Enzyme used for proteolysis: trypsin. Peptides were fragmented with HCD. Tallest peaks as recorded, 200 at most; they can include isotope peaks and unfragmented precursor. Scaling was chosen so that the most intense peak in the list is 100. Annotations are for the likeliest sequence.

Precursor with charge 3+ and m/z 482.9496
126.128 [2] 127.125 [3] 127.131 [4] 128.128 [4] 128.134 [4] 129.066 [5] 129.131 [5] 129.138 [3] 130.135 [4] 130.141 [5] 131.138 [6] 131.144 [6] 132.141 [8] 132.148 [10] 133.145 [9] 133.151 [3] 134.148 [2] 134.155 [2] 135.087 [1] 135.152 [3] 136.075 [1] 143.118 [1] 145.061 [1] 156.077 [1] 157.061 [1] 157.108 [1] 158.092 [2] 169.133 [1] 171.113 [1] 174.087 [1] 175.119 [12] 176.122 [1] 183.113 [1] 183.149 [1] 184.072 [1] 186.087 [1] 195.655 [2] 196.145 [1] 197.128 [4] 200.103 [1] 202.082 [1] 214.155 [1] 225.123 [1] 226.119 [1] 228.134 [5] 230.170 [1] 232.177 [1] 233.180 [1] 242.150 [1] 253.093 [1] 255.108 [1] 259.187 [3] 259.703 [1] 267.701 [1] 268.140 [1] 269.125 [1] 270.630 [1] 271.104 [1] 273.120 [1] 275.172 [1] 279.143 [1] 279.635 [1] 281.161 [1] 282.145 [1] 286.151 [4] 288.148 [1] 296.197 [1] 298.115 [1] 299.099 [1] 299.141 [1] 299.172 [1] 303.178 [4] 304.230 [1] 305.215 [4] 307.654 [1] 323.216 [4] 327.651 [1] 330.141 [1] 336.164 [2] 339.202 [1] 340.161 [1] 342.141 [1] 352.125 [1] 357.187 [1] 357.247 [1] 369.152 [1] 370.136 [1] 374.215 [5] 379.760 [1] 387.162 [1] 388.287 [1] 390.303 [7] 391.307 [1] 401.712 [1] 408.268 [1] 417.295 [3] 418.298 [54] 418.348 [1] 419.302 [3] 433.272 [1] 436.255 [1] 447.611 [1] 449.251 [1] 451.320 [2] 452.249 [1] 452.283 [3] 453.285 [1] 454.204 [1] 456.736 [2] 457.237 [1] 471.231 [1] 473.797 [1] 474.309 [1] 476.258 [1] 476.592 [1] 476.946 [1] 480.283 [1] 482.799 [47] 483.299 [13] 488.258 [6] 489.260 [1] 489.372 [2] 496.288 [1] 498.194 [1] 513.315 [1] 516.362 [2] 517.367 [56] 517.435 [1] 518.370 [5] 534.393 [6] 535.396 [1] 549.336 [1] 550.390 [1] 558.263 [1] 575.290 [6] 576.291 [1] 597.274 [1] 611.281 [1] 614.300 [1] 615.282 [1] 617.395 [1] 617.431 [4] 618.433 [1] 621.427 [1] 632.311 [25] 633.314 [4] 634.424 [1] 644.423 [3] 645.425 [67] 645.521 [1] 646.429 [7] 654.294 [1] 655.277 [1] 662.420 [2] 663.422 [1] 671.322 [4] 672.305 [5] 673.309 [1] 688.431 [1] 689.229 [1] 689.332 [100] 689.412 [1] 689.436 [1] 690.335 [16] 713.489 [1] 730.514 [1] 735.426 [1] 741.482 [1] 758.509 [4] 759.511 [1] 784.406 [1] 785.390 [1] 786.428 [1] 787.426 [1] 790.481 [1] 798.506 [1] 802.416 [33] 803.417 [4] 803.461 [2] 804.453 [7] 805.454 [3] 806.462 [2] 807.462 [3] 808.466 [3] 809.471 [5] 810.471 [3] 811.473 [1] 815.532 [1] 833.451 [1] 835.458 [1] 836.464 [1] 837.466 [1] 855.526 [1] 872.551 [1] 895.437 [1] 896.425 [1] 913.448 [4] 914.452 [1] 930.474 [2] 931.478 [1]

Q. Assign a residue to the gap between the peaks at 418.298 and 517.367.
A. Here the gap is 99.069, a match for valine (V) with its residue mass of 99.068.

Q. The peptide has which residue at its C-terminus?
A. Arginine (R)

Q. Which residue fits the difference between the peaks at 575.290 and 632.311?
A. They sit 57.021 apart, and that matches glycine (G) (residue mass 57.021).

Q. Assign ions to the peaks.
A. 175.119 y1, 303.178 y2, 374.215 y3, 488.258 y4, 575.290 y5, 288.148 y5(2+), 632.311 y6, 689.332 y7, 802.416 y8, 401.712 y8(2+), 930.474 y9, 418.298 b1, 517.367 b2, 645.425 b3, 758.509 b4, 815.532 b5, 872.551 b6, 157.108 y1-18, 158.092 y1-17, 286.151 y2-17, 357.187 y3-17, 471.231 y4-17, 558.263 y5-17, 279.143 y5-18(2+), 279.635 y5-17(2+), 614.300 y6-18, 615.282 y6-17, 307.654 y6-18(2+), 671.322 y7-18, 672.305 y7-17, 336.164 y7-18(2+), 784.406 y8-18, 785.390 y8-17, 913.448 y9-17, 456.736 y9-18(2+), 741.482 b4-17, 798.506 b5-17, 855.526 b6-17, 390.303 a1, 489.372 a2, 617.431 a3, 730.514 a4, 476.946 parent-18(3+), 143.118 int(IG-28), 145.061 int(GS), 171.113 int(IG), 174.087 int(SN-28), 184.072 int(SN-18), 186.087 int(NA), 200.103 int(AQ), 202.082 int(SN), 214.155 int(QI-28), 228.134 int(VQ), 242.150 int(QI), 255.108 int(SNA-18), 273.120 int(SNA), 299.172 int(QIG), 330.141 int(GSNA), 305.215 tag ion, 126.128 tag reporter, 127.125 tag reporter, 127.131 tag reporter, 128.128 tag reporter, 128.134 tag reporter, 129.131 tag reporter, 129.138 tag reporter, 130.135 tag reporter, 130.141 tag reporter, 131.138 tag reporter, 131.144 tag reporter, 132.141 tag reporter, 132.148 tag reporter, 133.145 tag reporter, 133.151 tag reporter, 134.148 tag reporter, 134.155 tag reporter, 135.152 tag reporter, 176.122 y1 13C, 391.307 a1 13C, 419.302 b1 13C, 457.237 y9-18(2+) 13C, 489.260 y4 13C, 518.370 b2 13C, 576.291 y5 13C, 618.433 a3 13C, 633.314 y6 13C, 646.429 b3 13C, 673.309 y7-17 13C, 690.335 y7 13C, 759.511 b4 13C, 803.417 y8 13C, 914.452 y9-17 13C, 931.478 y9 13C

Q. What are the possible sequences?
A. [+304.2071]-IVQIGGSNAQR (99%)

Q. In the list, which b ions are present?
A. b1, b2, b3, b4, b5 and b6.

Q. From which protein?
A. Tetratricopeptide repeat protein 38 (Ttc38, A3KMP2), residues 401 to 411.